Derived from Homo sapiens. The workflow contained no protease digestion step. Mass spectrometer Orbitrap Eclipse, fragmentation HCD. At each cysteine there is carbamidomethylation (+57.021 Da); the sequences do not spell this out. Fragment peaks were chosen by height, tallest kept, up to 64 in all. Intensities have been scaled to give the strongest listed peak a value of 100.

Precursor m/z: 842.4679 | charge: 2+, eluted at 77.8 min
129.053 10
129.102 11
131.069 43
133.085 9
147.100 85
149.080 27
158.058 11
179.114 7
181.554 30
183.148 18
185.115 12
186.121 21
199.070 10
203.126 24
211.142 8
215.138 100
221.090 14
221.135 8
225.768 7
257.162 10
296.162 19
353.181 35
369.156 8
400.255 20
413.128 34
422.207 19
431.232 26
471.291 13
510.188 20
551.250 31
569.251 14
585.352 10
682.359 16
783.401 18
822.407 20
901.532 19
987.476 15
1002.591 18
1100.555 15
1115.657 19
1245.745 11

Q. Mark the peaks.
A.
215.14,y2
257.16,internal AGK
296.16,b3
353.18,b4
400.26,y4
422.21,b5-18
471.29,y5
551.25,b6-18
569.25,b6
783.40,b8
822.41,b9-18
987.48,b10
1002.59,y10
1100.56,b11

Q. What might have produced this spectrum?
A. [Gln->pyro-Glu]-QALGSEITGFLLAGKPV
Estimated probability: 0.99

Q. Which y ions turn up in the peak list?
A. y2, y4, y5 and y10.

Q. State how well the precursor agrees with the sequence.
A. The m/z calculates to 842.4694, so the error is -1.8 ppm.

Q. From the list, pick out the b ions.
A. b3, b4, b6, b8, b10 and b11.